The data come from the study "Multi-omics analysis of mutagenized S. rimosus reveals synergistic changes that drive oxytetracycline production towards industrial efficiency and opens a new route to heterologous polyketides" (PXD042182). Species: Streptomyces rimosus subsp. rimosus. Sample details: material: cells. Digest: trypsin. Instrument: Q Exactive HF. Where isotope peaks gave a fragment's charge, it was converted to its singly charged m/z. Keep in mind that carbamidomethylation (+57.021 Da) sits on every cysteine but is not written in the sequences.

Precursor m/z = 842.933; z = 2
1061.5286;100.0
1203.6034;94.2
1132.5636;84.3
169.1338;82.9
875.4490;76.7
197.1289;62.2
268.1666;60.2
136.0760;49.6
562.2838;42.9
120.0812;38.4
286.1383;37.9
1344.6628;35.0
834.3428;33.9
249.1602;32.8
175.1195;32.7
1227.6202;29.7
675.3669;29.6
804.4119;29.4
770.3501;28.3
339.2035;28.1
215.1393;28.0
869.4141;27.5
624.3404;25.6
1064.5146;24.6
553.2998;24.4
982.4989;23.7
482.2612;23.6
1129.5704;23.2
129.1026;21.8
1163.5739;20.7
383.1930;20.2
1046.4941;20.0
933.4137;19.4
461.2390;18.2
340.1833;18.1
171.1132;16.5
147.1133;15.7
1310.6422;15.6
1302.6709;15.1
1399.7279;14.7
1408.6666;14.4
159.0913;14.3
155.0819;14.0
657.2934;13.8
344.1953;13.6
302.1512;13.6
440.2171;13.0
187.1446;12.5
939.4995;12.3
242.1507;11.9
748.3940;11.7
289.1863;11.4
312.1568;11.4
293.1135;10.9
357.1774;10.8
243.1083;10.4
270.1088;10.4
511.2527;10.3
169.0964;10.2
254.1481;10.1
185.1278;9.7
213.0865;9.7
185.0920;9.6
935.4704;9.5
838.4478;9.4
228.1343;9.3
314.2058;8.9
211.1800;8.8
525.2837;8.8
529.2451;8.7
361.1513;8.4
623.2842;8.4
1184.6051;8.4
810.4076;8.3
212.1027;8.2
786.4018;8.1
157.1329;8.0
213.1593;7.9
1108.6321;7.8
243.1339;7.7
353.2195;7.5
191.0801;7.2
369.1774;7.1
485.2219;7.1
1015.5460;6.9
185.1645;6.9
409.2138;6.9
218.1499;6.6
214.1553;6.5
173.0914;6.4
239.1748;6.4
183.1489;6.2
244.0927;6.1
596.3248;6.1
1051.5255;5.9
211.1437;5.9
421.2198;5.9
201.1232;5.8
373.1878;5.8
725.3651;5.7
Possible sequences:
  LGDPVAAWAEITGDAAK 99%
Elemental formula: C75H117N19O25
Matched intensity: 45%
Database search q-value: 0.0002
Neutral mass: 1683.851 Da
Order not shown by the fragments: L1-G2, G13-D14
Fragment matches: 1061.5286: y10 | 1203.6034: y12 | 1132.5636: y11 | 875.4490: y9 | 268.1666: int(PVA) | 562.2838: y6 | 286.1383: b3 | 675.3669: y7 | 804.4119: y8 | 339.2035: int(PVAA) | 624.3404: b7 | 553.2998: b6 | 482.2612: b5 | 129.1026: y1-H2O | 383.1930: b4 | 461.2390: y5 | 171.1132: b2 | 147.1133: y1 | 1302.6709: y13 | 1399.7279: y14 | 159.0913: W immonium | 242.1507: int(VAA) | 289.1863: y3 | 312.1568: int(DPV) | 270.1088: int(GDP) | 525.2837: int(PVAAW) | 810.4076: b8 | 369.1774: int(GDPV) | 218.1499: y2 | 244.0927: int(GDA) | 596.3248: int(PVAAWA) | 201.1232: y2-NH3